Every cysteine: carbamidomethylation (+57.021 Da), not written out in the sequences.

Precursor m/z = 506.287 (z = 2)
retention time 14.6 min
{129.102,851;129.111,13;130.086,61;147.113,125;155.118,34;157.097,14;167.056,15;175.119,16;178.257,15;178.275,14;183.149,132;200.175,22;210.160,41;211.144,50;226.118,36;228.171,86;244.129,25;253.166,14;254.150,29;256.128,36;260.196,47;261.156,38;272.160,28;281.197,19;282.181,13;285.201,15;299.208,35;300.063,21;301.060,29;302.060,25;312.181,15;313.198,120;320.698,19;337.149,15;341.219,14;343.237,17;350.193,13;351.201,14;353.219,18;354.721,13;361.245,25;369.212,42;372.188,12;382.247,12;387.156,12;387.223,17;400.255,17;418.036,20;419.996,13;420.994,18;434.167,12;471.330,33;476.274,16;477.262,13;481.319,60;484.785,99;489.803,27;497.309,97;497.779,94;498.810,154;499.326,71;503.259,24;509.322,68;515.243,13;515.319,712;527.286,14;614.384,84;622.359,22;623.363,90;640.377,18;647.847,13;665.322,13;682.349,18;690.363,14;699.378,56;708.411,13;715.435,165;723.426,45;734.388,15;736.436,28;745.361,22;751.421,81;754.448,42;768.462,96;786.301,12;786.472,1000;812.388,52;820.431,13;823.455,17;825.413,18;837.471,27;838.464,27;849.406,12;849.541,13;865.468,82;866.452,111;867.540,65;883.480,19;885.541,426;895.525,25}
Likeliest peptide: [+43.0058]-LRPVNQNK
Est. probability: 0.80
Other possibilities: something else, probability 0.20
Precursor neutral mass: 1010.559 Da
Annotation:
129.102 → a1
130.086 → y1-NH3
147.113 → y1
157.097 → b1
244.129 → y2-NH3
261.156 → y2
285.201 → a2
312.181 → b5²⁺
313.198 → b2
350.193 → y6²⁺
372.188 → y3-NH3
497.779 → prec-NH3²⁺
503.259 → y4
509.322 → b4
623.363 → b5
682.349 → y6-NH3
699.378 → y6
723.426 → a6
734.388 → b6-NH3
751.421 → b6
837.471 → a7
865.468 → b7

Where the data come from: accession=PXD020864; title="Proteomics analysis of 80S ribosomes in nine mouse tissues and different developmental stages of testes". organism=Mus musculus. The study profiles the protein composition of 80S monosomes purified from nine adult mouse tissues to look for tissue-specific ribosome heterogeneity. It also profiles testes at 1, 2, 3 and 4 weeks after birth to follow ribosome composition during testis development. Sample details: material: testis; time: adult; extract: 80S ribosome (monosome) proteins. The peptides result from digestion with trypsin. Data were collected with HCD fragmentation on Orbitrap Fusion Lumos.